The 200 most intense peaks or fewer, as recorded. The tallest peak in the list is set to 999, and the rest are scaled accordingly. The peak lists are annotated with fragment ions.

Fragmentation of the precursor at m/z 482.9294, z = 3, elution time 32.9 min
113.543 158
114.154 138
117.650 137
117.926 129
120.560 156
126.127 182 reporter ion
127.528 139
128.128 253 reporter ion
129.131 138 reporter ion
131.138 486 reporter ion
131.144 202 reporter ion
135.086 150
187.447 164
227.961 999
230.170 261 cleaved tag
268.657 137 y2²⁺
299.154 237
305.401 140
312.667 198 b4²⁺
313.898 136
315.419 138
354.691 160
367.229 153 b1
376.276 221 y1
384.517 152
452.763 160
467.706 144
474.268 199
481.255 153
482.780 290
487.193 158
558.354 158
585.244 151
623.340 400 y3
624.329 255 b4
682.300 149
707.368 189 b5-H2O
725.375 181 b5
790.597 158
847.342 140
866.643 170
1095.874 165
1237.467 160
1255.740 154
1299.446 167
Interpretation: [TMT6plex]-HGEATVSC[Carbamidomethyl]K[TMT6plex] (0.99)
Theoretical neutral mass: 1445.7702 Da
Precursor error: -2.7 ppm
Intensity explained: 36%
Backbone bonds with an ion: 6 of 8
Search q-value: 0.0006
Measured neutral mass: 1445.766 Da
Order not shown by the fragments: G2-A4

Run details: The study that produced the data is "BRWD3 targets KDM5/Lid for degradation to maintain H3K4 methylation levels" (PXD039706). Sample origin: Drosophila melanogaster. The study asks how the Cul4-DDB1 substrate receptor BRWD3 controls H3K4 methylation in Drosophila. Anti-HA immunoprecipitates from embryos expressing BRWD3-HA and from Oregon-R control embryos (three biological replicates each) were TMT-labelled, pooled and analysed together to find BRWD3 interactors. Experimental condition: material: embryos; time: 18-24 h after egg laying; extract: anti-HA immunoprecipitation; mixed conditions: BRWD3-HA IP and Oregon-R control IP, 3 replicates each. enzyme=trypsin. Instrument: Orbitrap Fusion; fragmentation: HCD.